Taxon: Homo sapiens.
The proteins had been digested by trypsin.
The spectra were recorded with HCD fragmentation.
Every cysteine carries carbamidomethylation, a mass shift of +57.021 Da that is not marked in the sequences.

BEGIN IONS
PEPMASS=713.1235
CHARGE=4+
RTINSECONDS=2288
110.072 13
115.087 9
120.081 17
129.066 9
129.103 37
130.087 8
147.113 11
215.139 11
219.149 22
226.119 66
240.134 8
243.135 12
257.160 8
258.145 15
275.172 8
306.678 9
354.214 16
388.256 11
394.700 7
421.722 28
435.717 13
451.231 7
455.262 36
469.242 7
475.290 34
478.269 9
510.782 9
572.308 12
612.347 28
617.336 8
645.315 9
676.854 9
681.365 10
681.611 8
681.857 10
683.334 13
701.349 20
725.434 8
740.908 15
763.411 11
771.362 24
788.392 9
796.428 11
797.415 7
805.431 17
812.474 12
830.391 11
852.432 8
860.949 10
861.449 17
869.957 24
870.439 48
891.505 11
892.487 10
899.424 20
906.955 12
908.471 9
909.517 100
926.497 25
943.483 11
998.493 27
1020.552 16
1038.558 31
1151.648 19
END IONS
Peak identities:
147.11,y1 +K
275.17,y2 +Q
388.26,y3 +L
475.29,y4 +S
612.35,y5 +H
306.68,y5 2+
725.43,y6 +L
812.47,y7 +S
909.52,y8 +P
455.26,y8 2+
1038.56,y9 +E
1151.65,y10 +I
740.91,y13 2+ +SNK
805.43,y14 2+ +E
869.96,y15 2+ +E
926.50,y16 2+ +L
129.07,b2 +GA
226.12,b3 +P
899.42,b10
998.49,b11 +V
129.10,y1-H2O
130.09,y1-NH3
257.16,y2-H2O
258.15,y2-NH3
354.21,y6-H2O 2+
891.51,y8-H2O
892.49,y8-NH3
1020.55,y9-H2O
510.78,y9-H2O 2+
796.43,y14-H2O 2+
860.95,y15-H2O 2+
861.45,y15-NH3 2+
215.14,int(LE-CO)
243.14,int(LE)
469.24,int(PQKD)
110.07,immonium H
Possible sequences:
#1 GAPQKDSTGGVLEESNKIEPSLHSLQK | 0.99
Molecular formula: C121H201N35O44
Calculated monoisotopic mass: 2848.4567 Da
Cleavages seen: 17 of 26
Organism: Homo sapiens
Precursor neutral mass: 2848.465 Da